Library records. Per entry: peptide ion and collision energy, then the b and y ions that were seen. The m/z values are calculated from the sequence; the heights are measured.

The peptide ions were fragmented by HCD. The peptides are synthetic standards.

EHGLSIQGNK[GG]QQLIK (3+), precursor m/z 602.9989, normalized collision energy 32
147.113 100 y(1)
260.197 43 y(2)
267.109 54 b(2)
324.130 29 b(3)
373.281 17 y(3)
437.214 23 b(4)
493.293 12 y(7)++
501.340 18 y(4)
524.246 41 b(5)
629.398 42 y(5)
637.330 33 b(6)
765.389 23 b(7)
774.400 12 b(13)++
822.410 13 b(8)
871.536 19 y(6)
985.579 24 y(7)
1042.600 49 y(8)

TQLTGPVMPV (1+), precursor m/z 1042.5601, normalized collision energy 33
215.139 100 y(2)
230.114 89 b(2)
343.198 33 b(3)
346.180 50 y(3)
444.245 18 b(4)
501.267 15 b(5)
542.301 13 y(5)
598.320 6 b(6)
599.322 19 y(6)
697.388 30 b(7)
828.428 12 b(8)

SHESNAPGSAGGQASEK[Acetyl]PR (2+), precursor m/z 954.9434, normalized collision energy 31
225.098 36 b(2)
272.172 7 y(2)
354.141 26 b(3)
441.173 7 b(4)
442.277 7 y(3)
555.216 13 b(5)
626.253 51 b(6)
642.321 6 y(13)++
658.352 6 y(5)
729.389 6 y(6)
911.427 2 y(18)++
914.469 3 y(8)
938.396 2 b(10)
971.490 17 y(9)
1042.528 8 y(10)
1129.560 5 y(11)
1186.581 9 y(12)
1283.634 100 y(13)
1354.671 15 y(14)
1468.714 8 y(15)
1555.746 12 y(16)
1684.789 9 y(17)

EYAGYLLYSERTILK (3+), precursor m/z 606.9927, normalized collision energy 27
147.113 4 y(1)
260.197 4 y(2)
293.113 7 b(2)
423.756 3 y(7)++
505.287 18 y(8)++
561.830 39 y(9)++
618.372 75 y(10)++
699.903 32 y(11)++
728.414 100 y(12)++
763.932 82 y(13)++
845.464 6 y(14)++
846.504 5 y(7)
1009.568 6 y(8)
1122.652 3 y(9)

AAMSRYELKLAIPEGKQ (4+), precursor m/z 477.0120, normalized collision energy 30
143.081 18 b(2)
147.076 24 y(1)
275.171 6 y(2)
279.648 73 y(5)++
332.193 25 y(3)
412.225 32 b(11)+++
461.235 14 y(4)
492.298 1 y(9)++
525.774 4 b(9)++
544.642 4 y(14)+++
558.288 100 y(5)
582.316 20 b(10)++
588.322 18 y(15)+++
612.001 8 y(16)+++
617.834 31 b(11)++
671.372 7 y(6)
674.376 5 b(12)++
680.318 2 b(6)
742.409 6 y(7)
809.361 6 b(7)
855.493 4 y(8)
922.445 14 b(8)
1050.540 3 b(9)
1163.624 2 b(10)

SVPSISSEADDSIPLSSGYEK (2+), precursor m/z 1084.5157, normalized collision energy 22
484.277 2 b(5)
496.240 2 y(4)
583.272 5 y(5)
670.304 6 y(6)
787.383 3 b(8)
858.420 2 b(9)
880.441 54 y(8)
973.447 3 b(10)
991.465 100 y(19)++
993.525 3 y(9)
1080.557 3 y(10)
1088.474 2 b(11)
1195.584 4 y(11)
1288.590 11 b(13)
1310.611 4 y(12)
1381.648 6 y(13)
1510.691 2 y(14)
1684.755 8 y(16)